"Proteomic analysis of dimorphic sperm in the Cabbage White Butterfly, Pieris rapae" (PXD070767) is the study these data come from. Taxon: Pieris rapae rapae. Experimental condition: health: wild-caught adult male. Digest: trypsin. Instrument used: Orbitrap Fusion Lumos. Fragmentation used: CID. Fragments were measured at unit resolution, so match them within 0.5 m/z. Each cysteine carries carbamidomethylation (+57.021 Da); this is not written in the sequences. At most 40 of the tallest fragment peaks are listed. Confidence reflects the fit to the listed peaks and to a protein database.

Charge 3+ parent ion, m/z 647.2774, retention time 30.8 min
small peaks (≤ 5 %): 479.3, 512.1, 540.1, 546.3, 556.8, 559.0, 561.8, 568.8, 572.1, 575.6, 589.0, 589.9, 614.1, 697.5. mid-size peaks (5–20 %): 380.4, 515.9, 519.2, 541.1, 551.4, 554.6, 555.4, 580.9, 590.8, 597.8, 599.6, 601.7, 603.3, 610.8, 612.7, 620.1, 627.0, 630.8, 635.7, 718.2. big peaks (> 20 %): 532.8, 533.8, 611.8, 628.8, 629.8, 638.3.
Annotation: 546.3 -> y5 | 603.3 -> y6 +G | 718.2 -> y7 +N(+0.98) | 519.2 -> b9 2+ | 611.8 -> b11 2+ +AN
ID: HGAHINEYDANN(+0.98)GADNAR (60%)